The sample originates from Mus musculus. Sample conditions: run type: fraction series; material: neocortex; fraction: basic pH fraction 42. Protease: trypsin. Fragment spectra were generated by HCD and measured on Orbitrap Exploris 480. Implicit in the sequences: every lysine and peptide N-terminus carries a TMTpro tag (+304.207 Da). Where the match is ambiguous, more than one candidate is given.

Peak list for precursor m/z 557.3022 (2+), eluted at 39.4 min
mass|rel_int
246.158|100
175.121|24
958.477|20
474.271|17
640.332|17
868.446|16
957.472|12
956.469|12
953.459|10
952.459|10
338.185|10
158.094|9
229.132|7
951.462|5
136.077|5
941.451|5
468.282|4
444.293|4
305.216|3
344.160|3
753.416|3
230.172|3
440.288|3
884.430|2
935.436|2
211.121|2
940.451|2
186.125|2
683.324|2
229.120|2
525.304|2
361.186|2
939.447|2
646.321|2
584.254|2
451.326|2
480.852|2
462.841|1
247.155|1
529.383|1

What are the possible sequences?
YGDLDAR
Confidence: 0.99

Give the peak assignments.
136.077: Imm-Y, 158.094: y1-17, 175.121: y1, 229.120: int DL, 229.132: y2-17, 246.158: y2, 305.216: intact tag, 344.160: y3-17, 361.186: y3, 440.288: a1, 468.282: b1, 474.271: y4, 525.304: b2, 640.332: b3, 646.321: y6, 753.416: b4, 868.446: b5